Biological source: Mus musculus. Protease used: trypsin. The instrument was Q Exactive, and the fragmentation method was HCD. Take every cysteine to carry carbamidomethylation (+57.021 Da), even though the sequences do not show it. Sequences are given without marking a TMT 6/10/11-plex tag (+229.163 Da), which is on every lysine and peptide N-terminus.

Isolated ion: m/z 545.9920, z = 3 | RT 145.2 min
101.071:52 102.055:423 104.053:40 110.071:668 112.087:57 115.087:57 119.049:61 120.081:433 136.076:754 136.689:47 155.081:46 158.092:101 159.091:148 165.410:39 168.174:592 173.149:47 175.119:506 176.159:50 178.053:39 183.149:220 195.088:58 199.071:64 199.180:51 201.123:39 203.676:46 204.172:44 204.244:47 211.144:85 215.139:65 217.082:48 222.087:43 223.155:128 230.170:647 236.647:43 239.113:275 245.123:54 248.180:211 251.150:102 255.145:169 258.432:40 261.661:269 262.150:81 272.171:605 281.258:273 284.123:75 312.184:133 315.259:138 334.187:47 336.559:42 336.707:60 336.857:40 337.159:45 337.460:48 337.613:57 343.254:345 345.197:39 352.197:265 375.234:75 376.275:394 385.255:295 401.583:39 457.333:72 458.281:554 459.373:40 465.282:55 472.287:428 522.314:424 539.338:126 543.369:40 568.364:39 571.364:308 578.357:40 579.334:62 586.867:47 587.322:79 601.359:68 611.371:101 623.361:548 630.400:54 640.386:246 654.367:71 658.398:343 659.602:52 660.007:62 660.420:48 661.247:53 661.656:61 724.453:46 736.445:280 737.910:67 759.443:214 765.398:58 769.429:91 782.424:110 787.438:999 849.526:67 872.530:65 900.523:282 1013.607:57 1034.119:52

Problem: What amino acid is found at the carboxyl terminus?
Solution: Arginine (R).

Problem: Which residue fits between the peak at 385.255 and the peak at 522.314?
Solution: The residue matching the gap of 137.059 is histidine (H), residue mass 137.059.

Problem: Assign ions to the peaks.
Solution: y1 = 175.119, y2 = 272.171, y3 = 385.255, y4 = 522.314, y4^2 = 261.661, y5 = 623.361, y5^2 = 312.184, y6 = 736.445, y7 = 849.526, b1 = 343.254, b2 = 458.281, b3 = 571.364, b4 = 658.398, b5 = 787.438, b6 = 900.523, b7 = 1013.607, y1-17 = 158.092, y2-17 = 255.145, b4-18 = 640.386, b5-18 = 769.429, a1 = 315.259, a3 = 543.369, a4 = 630.400, a5 = 759.443, a6 = 872.530, int(IP-28) = 183.149, int(SE-18) = 199.071, int(LS) = 201.123, int(IP) = 211.144, int(LT) = 215.139, int(SE) = 217.082, int(HI-28) = 223.155, int(TH) = 239.113, int(HI) = 251.150, int(LTH-18) = 334.187, int(LTH) = 352.197, int(LLTH) = 465.282, E immonium = 102.055, H immonium = 110.071, R-17 immonium = 112.087, cleaved tag = 230.170

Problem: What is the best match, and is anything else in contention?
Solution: LDLSELLTHIPR (0.99)

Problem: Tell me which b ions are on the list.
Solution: b1, b2, b3, b4, b5, b6 and b7.

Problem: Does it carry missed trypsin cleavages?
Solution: No site was missed.